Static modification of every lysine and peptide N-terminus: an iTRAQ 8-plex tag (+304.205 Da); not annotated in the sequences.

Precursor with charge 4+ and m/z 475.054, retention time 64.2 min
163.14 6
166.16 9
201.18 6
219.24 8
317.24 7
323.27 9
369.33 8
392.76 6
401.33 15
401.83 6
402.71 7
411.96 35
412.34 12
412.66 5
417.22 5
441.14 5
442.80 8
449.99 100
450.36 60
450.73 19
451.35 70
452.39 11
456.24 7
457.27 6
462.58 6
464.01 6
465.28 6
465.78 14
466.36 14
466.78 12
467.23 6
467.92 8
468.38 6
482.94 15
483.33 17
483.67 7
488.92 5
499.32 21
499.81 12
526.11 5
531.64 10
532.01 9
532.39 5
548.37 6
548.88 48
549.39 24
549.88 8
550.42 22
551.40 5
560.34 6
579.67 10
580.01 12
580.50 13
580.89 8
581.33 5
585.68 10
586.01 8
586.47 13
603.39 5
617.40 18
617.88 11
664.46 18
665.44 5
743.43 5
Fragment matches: [(451.35, "y1"), (664.46, "y3"), (401.33, "y4^2"), (450.73, "y5^2"), (369.33, "b1^2"), (442.80, "b2^2"), (499.32, "b3^2"), (548.88, "b4^2"), (617.40, "b5^2"), (411.96, "b5^3"), (449.99, "b6^3"), (483.33, "b7^3"), (452.39, "y1 iso1"), (665.44, "y3 iso1")]
Possible peptides:
  KFLVHNVK 99%
Modified residues: only the fixed ones; Elemental formula: C68[13C]21H149N22[15N]3O19; Theoretical neutral mass: 1896.2077 Da; Share of listed intensity explained: 45%; Bond coverage: 7 of 7; Measured neutral mass: 1896.187 Da

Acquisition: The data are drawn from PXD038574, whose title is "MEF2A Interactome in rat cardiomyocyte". Sample: Rattus norvegicus. Conditions of this sample: strain: Sprague Dawley; material: primary neonatal cardiomyocytes; treatment: anti-Flag immunoprecipitation; medium: DMEM/F12 with 10% fetal bovine serum; mixed conditions: 3 Flag-MEF2A transfected and 3 non-transfected control IPs. Protease: trypsin. Note that the data were acquired on Orbitrap Fusion with CID fragmentation. Fragments were measured at unit resolution, so match them within 0.5 m/z.